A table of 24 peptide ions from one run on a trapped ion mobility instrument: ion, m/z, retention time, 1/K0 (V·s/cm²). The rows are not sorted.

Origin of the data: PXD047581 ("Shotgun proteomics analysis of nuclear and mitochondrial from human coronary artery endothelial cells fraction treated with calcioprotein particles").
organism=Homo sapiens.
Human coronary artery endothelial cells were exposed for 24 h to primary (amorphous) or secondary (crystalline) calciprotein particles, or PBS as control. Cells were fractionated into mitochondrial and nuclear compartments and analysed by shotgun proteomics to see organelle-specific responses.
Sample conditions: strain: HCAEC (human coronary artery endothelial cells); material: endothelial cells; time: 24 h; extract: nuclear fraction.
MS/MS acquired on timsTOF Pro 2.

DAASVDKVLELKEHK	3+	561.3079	18.6	0.815
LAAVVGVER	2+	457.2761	17.8	0.798
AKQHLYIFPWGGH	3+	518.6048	31.1	0.799
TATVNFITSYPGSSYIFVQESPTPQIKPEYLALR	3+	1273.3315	50.1	1.201
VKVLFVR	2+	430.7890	18.9	0.803
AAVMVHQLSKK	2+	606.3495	8.6	0.934
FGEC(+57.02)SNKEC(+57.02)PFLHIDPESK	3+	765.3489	26.3	0.955
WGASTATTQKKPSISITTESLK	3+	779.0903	23.2	0.978
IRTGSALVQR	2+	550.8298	9.7	0.898
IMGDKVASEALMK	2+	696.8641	21.8	1.020
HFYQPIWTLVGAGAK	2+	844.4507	41.5	1.102
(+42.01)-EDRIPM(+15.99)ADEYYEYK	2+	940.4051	20.1	1.148
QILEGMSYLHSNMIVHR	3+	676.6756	32.3	0.922
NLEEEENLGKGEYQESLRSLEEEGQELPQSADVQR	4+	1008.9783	39.4	0.958
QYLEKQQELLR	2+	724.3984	17.3	1.034
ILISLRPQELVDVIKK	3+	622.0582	42.7	0.909
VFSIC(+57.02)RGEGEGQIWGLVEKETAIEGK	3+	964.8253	43.1	1.054
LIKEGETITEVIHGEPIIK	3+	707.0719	34.9	0.980
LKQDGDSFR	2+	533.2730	8.3	0.857
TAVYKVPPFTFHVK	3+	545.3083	30.2	0.859
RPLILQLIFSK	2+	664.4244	46.7	0.969
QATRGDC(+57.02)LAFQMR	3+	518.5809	18.7	0.790
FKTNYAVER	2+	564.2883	11.0	0.889
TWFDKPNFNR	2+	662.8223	23.9	0.933